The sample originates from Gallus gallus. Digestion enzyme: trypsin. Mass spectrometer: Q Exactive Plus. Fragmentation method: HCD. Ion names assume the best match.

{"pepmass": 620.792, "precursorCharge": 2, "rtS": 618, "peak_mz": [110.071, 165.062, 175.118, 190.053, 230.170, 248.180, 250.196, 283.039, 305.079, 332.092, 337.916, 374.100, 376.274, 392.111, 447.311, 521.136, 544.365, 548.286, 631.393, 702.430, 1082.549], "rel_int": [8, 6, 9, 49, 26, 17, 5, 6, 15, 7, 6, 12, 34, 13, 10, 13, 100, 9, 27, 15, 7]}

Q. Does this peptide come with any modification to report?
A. Yes. Modification(s): acetylation on the N-terminus, oxidation on M1, oxidation on M4 and a TMT 6/10/11-plex tag on K9.

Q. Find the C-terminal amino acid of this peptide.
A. Lysine (K)

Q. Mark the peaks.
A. 376.27 y1 +K(+229.16), 447.31 y2 +A, 544.37 y3 +P, 631.39 y4 +S, 702.43 y5 +A, 190.05 b1 +(+42.01)-M(+15.99), 305.08 b2 +D, 392.11 b3 +S, 374.10 b3-H2O, 521.14 b4-H2O, 230.17 intact tag

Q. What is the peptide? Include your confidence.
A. (+42.01)-M(+15.99)DSM(+15.99)ASPAK(+229.16), almost certain, 99%

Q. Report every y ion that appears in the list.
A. y1, y2, y3, y4 and y5.

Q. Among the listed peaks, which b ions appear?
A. b1, b2 and b3.

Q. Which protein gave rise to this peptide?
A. Importin subunit alpha (KPNA6, F7B5S0), residues 1 to 9.